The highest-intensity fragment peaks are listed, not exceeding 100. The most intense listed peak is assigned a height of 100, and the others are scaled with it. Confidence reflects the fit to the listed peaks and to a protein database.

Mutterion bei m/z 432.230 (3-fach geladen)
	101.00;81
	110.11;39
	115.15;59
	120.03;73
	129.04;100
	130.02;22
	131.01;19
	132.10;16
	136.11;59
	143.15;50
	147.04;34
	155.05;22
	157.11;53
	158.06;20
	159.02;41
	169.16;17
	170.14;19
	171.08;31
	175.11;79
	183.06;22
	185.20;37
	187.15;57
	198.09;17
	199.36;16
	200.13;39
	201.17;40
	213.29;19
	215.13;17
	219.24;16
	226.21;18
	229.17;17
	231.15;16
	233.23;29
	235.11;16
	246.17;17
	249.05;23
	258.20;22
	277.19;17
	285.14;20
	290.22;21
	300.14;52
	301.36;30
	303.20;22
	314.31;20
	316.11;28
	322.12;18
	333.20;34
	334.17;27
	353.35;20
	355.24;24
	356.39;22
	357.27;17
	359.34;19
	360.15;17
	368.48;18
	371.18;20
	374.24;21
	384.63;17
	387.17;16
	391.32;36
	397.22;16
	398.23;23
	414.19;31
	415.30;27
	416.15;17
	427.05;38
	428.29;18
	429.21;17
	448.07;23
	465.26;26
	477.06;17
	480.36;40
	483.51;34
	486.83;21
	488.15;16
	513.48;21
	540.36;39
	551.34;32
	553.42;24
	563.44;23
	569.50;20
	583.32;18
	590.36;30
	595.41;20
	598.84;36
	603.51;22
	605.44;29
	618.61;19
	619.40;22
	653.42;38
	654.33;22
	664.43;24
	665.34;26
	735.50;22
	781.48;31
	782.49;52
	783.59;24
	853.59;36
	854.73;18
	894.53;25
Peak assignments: 175.11 (y1 +R); 290.22 (y2 +D); 540.36 (y4 +IH); 653.42 (y5 +I); 782.49 (y6 +E); 853.59 (y7 +A); 143.15 (b2 +AA); 115.15 (a2); 110.11 (imm. H); 654.33 (y5 M+1); 783.59 (y6 M+1); 854.73 (y7 M+1)
What it could be:
  AAADLAEIIHDR, 50%
  AAADLAEILHDR, 50%
These differ only by I and L, which have the same mass.
Observed mass: 1293.668 Da

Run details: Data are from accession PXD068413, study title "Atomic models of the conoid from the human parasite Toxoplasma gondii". Taxonomy: Toxoplasma gondii. Digestion was done with trypsin. Instrument: Orbitrap Eclipse. Fragment m/z values are accurate only to about 0.5.